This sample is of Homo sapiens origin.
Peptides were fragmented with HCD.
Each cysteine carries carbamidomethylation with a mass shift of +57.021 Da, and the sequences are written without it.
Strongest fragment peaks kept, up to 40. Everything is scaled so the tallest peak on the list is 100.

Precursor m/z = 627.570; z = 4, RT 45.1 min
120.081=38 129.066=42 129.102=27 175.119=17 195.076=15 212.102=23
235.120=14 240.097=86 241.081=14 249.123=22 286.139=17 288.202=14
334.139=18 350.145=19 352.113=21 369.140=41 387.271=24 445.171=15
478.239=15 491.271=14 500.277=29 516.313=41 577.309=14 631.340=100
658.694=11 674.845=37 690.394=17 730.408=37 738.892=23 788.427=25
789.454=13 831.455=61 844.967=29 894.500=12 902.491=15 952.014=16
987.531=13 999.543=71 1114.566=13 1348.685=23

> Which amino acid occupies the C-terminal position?
It is arginine (R).

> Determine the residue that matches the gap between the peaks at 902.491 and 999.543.
The step is 97.052; proline (P) has residue mass 97.053 and matches it.

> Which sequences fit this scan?
EQEFADVIVKPHDPATVDEVLR - fairly high

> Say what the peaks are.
{"y_1": 175.119, "y_2": 288.202, "y_3": 387.271, "y_4": 516.313, "y_5": 631.340, "y_6": 730.408, "y_7": 831.455, "y_8": 902.491, "y_9": 999.543, "y_9^2": 500.277, "y_10": 1114.566, "y_12": 1348.685, "y_12^2": 674.845, "y_13^2": 738.892, "y_14^2": 788.427, "y_15^2": 844.967, "y_16^2": 894.500, "y_17^2": 952.014, "y_18^2": 987.531, "y_18^3": 658.694, "y_9-H2O^2": 491.271, "b_2-H2O": 240.097, "b_2-NH3": 241.081, "b_3-H2O": 369.140, "internal PH": 235.120, "internal ADV": 286.139, "internal FAD": 334.139, "internal PHD": 350.145, "internal KPHD": 478.239, "Imm-F": 120.081}

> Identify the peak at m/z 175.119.
What appears at m/z 175.119 is y_1, namely the last residue (R), charge 1+.

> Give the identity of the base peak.
The ion y_5 gives the peak at m/z 631.340; it corresponds to the last 5 residues (DEVLR), charge 1+.

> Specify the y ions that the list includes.
y1, y2, y3, y4, y5, y6, y7, y8, y9, y10, y12, y13, y14, y15, y16, y17 and y18.

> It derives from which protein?
Cornulin (CRNN, Q9UBG3), residues 38 to 59.